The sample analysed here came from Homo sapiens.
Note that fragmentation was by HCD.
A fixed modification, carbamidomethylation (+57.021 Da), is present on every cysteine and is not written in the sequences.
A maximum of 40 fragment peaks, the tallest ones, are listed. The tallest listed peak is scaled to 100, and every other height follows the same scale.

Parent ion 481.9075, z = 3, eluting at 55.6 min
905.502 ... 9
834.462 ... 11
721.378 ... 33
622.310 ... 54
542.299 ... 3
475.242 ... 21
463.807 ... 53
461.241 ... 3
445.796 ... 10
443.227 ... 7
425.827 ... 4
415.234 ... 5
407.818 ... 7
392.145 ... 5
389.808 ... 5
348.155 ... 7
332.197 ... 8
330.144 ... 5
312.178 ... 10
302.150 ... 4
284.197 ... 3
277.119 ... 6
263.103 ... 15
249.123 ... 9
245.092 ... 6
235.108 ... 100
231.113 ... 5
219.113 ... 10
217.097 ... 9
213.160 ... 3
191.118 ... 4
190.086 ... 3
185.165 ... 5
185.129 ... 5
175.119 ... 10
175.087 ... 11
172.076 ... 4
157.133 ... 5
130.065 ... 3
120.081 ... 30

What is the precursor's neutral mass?
1442.701 Da, found by subtracting 1.00728 from the m/z and multiplying the difference by 3.

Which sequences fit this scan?
DFEFALVFYHR (almost certain)

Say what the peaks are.
a2 235.108, y4 622.310, y5 721.378, imm. F 120.081, y3 475.242, b2 263.103, y6 834.462, y1 175.119, int(FA) 219.113, y2 312.178, int(FE-CO) 249.123, y7 905.502, int(FAL) 332.197, int(EFA) 348.155, b2-H2O 245.092, int(FE) 277.119, b3 392.145, int(AL-CO) 157.133, int(EFA-H2O) 330.144, int(AL) 185.129, int(LV-CO) 185.165, int(FA-CO) 191.118, int(LV) 213.160, int(ALV) 284.197, int(EFAL) 461.241

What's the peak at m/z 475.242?
The identity of the m/z 475.242 peak is y3: the last 3 residues (YHR), charge 1+.